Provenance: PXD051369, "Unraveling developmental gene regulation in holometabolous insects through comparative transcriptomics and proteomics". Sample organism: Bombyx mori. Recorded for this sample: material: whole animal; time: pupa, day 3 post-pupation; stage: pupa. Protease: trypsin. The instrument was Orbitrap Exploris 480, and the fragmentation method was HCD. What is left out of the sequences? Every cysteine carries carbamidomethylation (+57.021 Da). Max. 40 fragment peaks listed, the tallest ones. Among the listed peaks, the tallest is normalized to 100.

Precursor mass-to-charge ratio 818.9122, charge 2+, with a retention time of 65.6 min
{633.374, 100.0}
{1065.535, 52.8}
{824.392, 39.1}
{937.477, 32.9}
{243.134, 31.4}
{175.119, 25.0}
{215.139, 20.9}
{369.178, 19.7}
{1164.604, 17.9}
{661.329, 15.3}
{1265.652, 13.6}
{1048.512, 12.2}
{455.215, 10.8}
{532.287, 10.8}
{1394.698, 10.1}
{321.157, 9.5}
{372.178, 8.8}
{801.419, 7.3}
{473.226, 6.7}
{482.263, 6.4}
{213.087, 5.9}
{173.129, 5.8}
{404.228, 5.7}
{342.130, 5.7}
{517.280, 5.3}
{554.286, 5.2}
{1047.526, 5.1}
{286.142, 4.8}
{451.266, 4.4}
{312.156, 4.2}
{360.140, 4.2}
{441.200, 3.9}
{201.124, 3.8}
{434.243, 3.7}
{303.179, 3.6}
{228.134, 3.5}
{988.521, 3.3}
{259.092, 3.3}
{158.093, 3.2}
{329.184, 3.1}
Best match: LEETVQLYEQTQR, secure
Modifications: none; Molecular formula: C70H113N19O26; Theoretical neutral mass: 1635.8104 Da; Error: -0.3 ppm; Intensity explained: 67%; Backbone bonds with an ion: 11 of 12; Source protein: Paramyosin (100174848, B3VTP0); Position in protein: 385-397; Protein's organism: Bombyx mori
What each peak is:
{633.374, 100.0} "none"
{1065.535, 52.8} "y8"
{824.392, 39.1} "y6"
{937.477, 32.9} "y7"
{243.134, 31.4} "b2"
{175.119, 25.0} "y1"
{215.139, 20.9} "a2"
{369.178, 19.7} "none"
{1164.604, 17.9} "y9"
{661.329, 15.3} "y5"
{1265.652, 13.6} "y10"
{1048.512, 12.2} "y8-NH3"
{455.215, 10.8} "b4-H2O"
{532.287, 10.8} "y4"
{1394.698, 10.1} "y11"
{321.157, 9.5} "none"
{372.178, 8.8} "b3"
{801.419, 7.3} "none"
{473.226, 6.7} "b4"
{482.263, 6.4} "none"
{213.087, 5.9} "none"
{173.129, 5.8} "internal TV-CO"
{404.228, 5.7} "y3"
{342.130, 5.7} "internal EET-H2O"
{517.280, 5.3} "none"
{554.286, 5.2} "b5-H2O"
{1047.526, 5.1} "y8-H2O"
{286.142, 4.8} "none"
{451.266, 4.4} "none"
{312.156, 4.2} "none"
{360.140, 4.2} "internal EET"
{441.200, 3.9} "none"
{201.124, 3.8} "internal TV"
{434.243, 3.7} "none"
{303.179, 3.6} "y2"
{228.134, 3.5} "internal VQ"
{988.521, 3.3} "none"
{259.092, 3.3} "internal EE"
{158.093, 3.2} "y1-NH3"
{329.184, 3.1} "internal TVQ"